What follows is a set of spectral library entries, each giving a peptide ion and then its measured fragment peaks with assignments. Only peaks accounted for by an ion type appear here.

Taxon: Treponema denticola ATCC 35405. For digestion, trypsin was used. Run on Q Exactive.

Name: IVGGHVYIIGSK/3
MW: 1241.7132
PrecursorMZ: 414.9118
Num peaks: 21
129.102 949 y1-H2O
130.086 524 y1-NH3
136.076 999 immonium Y
147.113 623 y1
185.165 689 a2
213.160 108 b2
216.134 166 y2-H2O
234.145 201 y2
252.109 857 GGH internal
258.145 97 IGS internal
273.156 94 y3-H2O
291.166 674 y3
351.178 431 VGGH internal
376.221 76 VYI internal
404.251 448 y4
458.769 39 y8(2+)
515.789 89 y10(2+)
517.333 101 y5
680.398 385 y6
726.394 93 b7
779.462 221 y7
Conf.: 0.99

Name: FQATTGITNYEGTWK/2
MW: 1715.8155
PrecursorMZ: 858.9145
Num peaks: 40
120.081 999 immonium F
129.102 75 y1-H2O
130.086 39 y1-NH3
136.076 83 immonium Y
147.113 64 y1
155.082 22 AT-H2O internal
159.092 96 immonium W
173.092 27 AT internal
187.144 36 IT-CO internal
200.103 38 QA internal
215.139 31 IT internal
216.098 50 TN internal
248.139 35 a2
259.108 181 b2-NH3
272.160 30 TGI internal
276.134 562 b2
278.113 26 NY internal
293.113 23 YE internal
316.165 18 y2-NH3
330.143 27 b3-NH3
333.192 122 y2
347.171 137 b3
373.209 21 TTGI internal
379.161 30 TNY internal
430.208 24 b4-H2O
434.242 44 y3
473.251 50 y4-H2O
491.261 200 y4
602.295 41 y5-H2O
620.305 119 y5
783.366 95 y6
880.387 20 y7-NH3
897.408 72 y7
980.454 23 y8-H2O
998.457 169 y8
1111.538 29 y9
1168.562 99 y10
1269.613 68 y11
1370.658 47 y12
1441.693 70 y13
Conf.: 0.99

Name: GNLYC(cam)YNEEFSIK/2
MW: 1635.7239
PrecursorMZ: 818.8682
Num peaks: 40
120.081 82 immonium F
129.102 181 y1-H2O
130.086 123 y1-NH3
133.043 111 immonium C(cam)
136.076 473 immonium Y
144.077 29 a2
147.113 204 y1
155.045 183 b2-NH3
172.072 999 b2
173.129 56 SI-CO internal
183.112 43 SI-H2O internal
201.123 40 SI internal
207.113 32 FS-CO internal
216.098 26 NE-CO internal
235.108 29 FS internal
244.093 113 NE internal
257.161 148 a3
259.093 32 EE internal
260.197 84 y2
268.129 39 b3-NH3
278.115 46 YN internal
285.156 324 b3
296.107 118 YC(cam)-CO internal
324.101 140 YC(cam) internal
347.229 146 y3
373.136 89 NEE internal
407.156 55 YNE internal
438.144 63 C(cam)YN internal
494.298 192 y4
520.203 29 NEEF internal
536.197 39 YNEE internal
567.185 60 C(cam)YNE internal
605.327 35 y5-H2O
623.339 93 y5
734.372 28 y6-H2O
752.390 64 y6
866.426 120 y7
1029.488 176 y8
1189.519 175 y9
1352.581 81 y10
Conf.: 0.99

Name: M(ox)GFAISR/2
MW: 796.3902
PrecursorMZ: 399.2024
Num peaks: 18
120.081 999 immonium F
141.066 96 b2-CH4SO
158.093 155 y1-NH3
175.119 433 y1
177.069 109 a2
205.064 137 b2
245.125 176 y2-NH3
262.151 189 y2
276.135 53 GFA internal
288.134 88 b3-CH4SO
352.132 68 b3
358.206 37 y3-NH3
367.202 59 precursor-CH4SO(2+)
375.235 216 y3
446.272 576 y4
575.333 73 y5-H2O
593.340 128 y5
650.362 202 y6
Conf.: 0.99